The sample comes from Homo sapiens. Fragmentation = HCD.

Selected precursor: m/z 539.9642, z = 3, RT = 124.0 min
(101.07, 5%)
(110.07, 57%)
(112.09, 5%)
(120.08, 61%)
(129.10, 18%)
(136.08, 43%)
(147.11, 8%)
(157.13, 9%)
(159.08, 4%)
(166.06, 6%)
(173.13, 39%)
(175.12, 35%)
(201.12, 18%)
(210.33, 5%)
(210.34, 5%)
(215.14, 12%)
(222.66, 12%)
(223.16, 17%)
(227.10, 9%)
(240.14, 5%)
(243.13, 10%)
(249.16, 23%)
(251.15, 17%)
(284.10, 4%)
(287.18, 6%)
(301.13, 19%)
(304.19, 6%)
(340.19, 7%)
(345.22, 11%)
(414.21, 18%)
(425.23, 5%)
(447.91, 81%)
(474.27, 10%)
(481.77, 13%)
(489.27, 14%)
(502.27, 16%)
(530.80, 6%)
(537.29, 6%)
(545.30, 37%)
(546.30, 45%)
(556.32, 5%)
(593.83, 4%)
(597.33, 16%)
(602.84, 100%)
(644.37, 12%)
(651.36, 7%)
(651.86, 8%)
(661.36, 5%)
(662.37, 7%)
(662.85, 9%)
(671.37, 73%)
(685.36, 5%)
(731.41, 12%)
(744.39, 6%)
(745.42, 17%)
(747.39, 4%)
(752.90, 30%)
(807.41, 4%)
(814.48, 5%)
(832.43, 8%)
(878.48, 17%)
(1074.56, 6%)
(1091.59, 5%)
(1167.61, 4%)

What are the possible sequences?
IYHLQ[Deamidated]LFEELRR (secure)

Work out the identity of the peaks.
110.07 immonium H, 112.09 immonium R-NH3, 120.08 immonium F, 136.08 immonium Y, 175.12 y1, 215.14 internal LQ[Deamidated]-CO, 222.66 y3^2, 223.16 internal HL-CO, 243.13 internal LQ[Deamidated], 249.16 a2, 251.15 internal HL, 287.18 y4^2, 301.13 internal YH, 414.21 b3, 425.23 y6^2, 447.91 y10^3, 481.77 y7^2, 502.27 y11^3, 537.29 y8-H2O^2, 546.30 y8^2, 556.32 y4-NH3, 602.84 y9^2, 662.37 y10-H2O^2, 662.85 y10-NH3^2, 671.37 y10^2, 685.36 y5-NH3, 744.39 y11-NH3^2, 752.90 y11^2, 832.43 y6-NH3, 1074.56 y8-NH3, 1091.59 y8